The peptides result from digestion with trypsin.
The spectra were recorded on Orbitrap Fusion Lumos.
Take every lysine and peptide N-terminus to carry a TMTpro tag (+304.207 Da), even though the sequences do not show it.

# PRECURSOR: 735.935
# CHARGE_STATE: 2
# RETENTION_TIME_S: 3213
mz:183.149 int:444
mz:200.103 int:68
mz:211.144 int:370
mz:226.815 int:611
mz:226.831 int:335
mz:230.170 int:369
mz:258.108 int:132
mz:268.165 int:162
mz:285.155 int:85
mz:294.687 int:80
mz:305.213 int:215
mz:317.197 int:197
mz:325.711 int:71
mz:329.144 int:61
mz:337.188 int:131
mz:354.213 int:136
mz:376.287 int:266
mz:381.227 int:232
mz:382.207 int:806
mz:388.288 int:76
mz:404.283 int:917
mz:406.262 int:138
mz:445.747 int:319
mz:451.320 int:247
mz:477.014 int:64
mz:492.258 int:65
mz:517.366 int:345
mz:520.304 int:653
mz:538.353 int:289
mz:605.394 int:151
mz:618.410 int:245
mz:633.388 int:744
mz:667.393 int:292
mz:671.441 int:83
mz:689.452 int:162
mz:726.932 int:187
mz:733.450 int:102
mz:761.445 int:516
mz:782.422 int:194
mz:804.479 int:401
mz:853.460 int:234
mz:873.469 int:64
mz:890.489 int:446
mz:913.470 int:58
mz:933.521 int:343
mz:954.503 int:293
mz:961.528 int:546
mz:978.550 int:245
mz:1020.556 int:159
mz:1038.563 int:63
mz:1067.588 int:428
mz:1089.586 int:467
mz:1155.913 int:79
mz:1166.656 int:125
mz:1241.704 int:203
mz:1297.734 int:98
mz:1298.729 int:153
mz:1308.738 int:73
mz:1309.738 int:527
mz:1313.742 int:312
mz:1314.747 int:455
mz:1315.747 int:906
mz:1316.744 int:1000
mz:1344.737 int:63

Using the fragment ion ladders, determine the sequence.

The 2+ precursor ion, m/z 735.935, has neutral mass 1469.855 Da.

From a start of water plus a proton (19.018), the y ions read from the C-terminal end:
y1 451.320: +432.302 = K(+304.21)
y2 538.353: +87.033 = S
y3 667.393: +129.040 = E
y4 782.422: +115.029 = D
y5 853.460: +71.038 = A
y6 954.503: +101.043 = T
y7 1067.588: +113.085 = L/I
From the final y ion to the whole peptide (MH+): 403.27 = V with the terminal +304.21

b ladder, read from the N-terminal end, beginning with a proton (1.007):
b1 404.283: +403.276 = V with the terminal +304.21
b2 517.366: +113.083 = L/I
b3 618.410: +101.044 = T
b4 689.452: +71.042 = A
b5 804.479: +115.027 = D
b6 933.521: +129.042 = E
b7 1020.556: +87.035 = S
Interval from the last b ion to the full peptide (MH+ less H2O): 432.30 = K(+304.21)

The matched peptide is VLTADESK, calculated mass 1469.859 Da. Caveat: nothing in these steps tells L from I.

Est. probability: 0.99
Ion assignments: b1 404.283; y7 1067.588; b5 804.479; b2 517.366; b6 933.521; y6 954.503; y3 667.393; y2 538.353; a1 376.287; y1 451.320; b3 618.410; y5 853.460; whole tag 305.213; y4 782.422; precursor-H2O++ 726.932; b4 689.452; b7 1020.556; b4-H2O 671.441